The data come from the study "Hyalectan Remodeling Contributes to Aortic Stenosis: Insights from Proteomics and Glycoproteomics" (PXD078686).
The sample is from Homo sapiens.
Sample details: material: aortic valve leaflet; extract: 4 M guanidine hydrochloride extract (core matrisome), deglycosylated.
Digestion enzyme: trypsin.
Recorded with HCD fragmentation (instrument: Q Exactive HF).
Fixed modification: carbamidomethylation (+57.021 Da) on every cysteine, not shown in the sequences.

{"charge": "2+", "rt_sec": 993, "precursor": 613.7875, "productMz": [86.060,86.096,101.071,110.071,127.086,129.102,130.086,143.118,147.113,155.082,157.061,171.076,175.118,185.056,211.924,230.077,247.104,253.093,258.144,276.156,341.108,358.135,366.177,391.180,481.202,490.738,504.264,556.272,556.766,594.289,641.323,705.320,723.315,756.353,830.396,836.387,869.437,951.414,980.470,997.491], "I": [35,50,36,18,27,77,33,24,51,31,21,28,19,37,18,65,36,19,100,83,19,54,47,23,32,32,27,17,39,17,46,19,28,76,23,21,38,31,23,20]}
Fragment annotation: imm(L/I) at 86.10; imm(Q) at 101.07; imm(H) at 110.07; y1-H2O at 129.10; y1-NH3 at 130.09; y1 at 147.11; b2 at 230.08; internal-DH at 253.09; y2-H2O at 258.14; y2 at 276.16; b3-NH3 at 341.11; b3 at 358.14; internal-IDH at 366.18; y3 at 391.18; internal-DHID at 481.20; y8-NH3^2+ at 490.74; y4 at 504.26; y9^2+ at 556.27; y5 at 641.32; b6 at 723.32; y6 at 756.35; b7 at 836.39; y7 at 869.44; b8 at 951.41; y8-NH3 at 980.47; y8 at 997.49
ID: N(deam)NQIDHIDEK
Reliability: 75%
Also possible: NN(deam)QIDHIDEK (prob. 20%)
Positional isomers that this scan does not fully resolve.
From protein: Lumican (LUM, P51884)
Protein positions: 75-84
Precursor neutral mass: 1225.560 Da